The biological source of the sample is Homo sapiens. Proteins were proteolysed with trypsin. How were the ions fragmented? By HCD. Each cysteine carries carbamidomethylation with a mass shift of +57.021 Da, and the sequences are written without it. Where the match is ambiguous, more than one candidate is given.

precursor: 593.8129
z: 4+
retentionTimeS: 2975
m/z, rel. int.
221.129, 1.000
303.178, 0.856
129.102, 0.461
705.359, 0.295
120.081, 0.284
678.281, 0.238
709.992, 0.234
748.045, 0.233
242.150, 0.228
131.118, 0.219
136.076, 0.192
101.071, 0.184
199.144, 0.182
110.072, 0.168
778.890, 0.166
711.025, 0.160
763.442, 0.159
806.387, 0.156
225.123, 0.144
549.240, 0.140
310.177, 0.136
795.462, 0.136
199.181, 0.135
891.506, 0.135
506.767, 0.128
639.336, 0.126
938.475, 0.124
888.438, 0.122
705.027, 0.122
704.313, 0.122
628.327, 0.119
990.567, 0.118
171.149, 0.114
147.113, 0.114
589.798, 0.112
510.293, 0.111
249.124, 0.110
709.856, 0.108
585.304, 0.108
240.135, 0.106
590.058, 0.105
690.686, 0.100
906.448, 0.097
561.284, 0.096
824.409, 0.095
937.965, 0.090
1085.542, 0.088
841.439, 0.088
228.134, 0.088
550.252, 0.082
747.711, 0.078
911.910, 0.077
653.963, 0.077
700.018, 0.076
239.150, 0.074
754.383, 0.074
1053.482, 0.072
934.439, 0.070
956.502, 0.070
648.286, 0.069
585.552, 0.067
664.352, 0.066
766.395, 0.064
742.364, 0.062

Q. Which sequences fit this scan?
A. LQQKVDELNKEIQKEMDQR
Chance of being right: 0.99

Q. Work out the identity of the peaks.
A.
| m/z | ion |
|---|---|
| 303.178 | y2 |
| 549.240 | y4 |
| 678.281 | y5 |
| 806.387 | y6 |
| 934.439 | y7 |
| 709.856 | y11++ |
| 766.395 | y12++ |
| 888.438 | y14++ |
| 937.965 | y15++ |
| 711.025 | y17+++ |
| 242.150 | b2 |
| 841.439 | b7 |
| 690.686 | b17+++ |
| 225.123 | b2-NH3 |
| 824.409 | b7-NH3 |
| 101.071 | Q immonium |
| 938.475 | y15++ isotope |